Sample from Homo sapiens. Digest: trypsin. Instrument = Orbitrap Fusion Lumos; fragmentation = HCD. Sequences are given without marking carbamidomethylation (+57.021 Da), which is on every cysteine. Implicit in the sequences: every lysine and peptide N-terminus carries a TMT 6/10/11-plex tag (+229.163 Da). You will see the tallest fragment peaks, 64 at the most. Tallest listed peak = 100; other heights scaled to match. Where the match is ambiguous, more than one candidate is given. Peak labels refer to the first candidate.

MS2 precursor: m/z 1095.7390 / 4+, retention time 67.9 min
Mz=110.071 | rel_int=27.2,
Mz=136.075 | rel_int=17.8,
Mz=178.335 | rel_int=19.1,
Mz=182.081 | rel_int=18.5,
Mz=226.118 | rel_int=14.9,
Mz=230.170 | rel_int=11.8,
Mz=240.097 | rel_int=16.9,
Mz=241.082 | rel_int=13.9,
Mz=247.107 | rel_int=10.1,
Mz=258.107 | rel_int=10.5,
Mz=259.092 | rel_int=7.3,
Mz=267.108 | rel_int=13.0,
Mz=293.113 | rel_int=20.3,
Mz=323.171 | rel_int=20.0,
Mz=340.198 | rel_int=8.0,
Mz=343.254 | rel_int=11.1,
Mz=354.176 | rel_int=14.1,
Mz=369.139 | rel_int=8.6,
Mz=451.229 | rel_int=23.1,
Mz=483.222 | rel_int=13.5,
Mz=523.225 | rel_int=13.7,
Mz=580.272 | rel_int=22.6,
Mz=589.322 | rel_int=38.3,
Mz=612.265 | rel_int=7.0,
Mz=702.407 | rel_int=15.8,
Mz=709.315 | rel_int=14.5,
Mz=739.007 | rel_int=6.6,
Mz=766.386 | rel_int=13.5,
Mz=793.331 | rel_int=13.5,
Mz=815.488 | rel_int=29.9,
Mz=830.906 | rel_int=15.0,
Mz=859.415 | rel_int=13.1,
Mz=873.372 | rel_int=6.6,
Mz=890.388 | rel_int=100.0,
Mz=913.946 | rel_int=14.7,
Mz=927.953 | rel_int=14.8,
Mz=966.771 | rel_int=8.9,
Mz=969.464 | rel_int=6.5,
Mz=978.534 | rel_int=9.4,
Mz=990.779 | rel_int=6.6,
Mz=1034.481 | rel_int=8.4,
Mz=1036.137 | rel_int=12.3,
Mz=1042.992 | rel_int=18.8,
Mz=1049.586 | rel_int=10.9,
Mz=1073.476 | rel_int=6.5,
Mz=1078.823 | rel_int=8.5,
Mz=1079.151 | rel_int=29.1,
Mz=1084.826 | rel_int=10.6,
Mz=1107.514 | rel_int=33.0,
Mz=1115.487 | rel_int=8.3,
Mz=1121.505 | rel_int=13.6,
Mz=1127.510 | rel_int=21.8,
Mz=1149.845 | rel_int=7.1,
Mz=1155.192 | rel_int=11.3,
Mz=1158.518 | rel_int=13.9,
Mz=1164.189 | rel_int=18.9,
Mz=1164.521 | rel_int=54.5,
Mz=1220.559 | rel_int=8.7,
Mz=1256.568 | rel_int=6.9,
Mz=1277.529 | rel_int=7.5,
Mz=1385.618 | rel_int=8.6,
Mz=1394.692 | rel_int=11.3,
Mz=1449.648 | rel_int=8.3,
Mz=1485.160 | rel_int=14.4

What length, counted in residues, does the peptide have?
35 residues long.

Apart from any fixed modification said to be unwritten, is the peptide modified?
No, there is none to report.

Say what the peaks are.
H immonium (110.071), Y immonium (136.075), y1 (182.081), internal-QP (226.118), whole tag (230.170), internal-EQ-18 (240.097), internal-EE-18 (241.082), internal-EQ (258.107), internal-EE (259.092), internal-EH (267.108), y2-18 (293.113), internal-QPP (323.171), b1 (343.254), internal-QQP (354.176), internal-QQPP (451.229), internal-EQQP (483.222), internal-HEQQ (523.225), internal-PPQQE (580.272), b3 (589.322), internal-PQQEE (612.265), b4 (702.407), internal-PPQQEE (709.315), b11^2 (766.386), y6 (793.331), b5 (815.488), b12^2 (830.906), b13^2 (859.415), y7 (890.388), b14^2 (927.953), b15-18^2 (969.464), b16^2 (1042.992), b7 (1049.586), b26^3 (1078.823), b26^3 isotope (1079.151), b17^2 (1107.514), b27^3 (1121.505), b28^3 (1164.189), b28^3 isotope (1164.521), b19^2 (1220.559), b10 (1394.692)

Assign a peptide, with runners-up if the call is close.
LMDILYASEEHEGHTEEPEAEEQAHEQQPPQQEEY
P(correct): 99%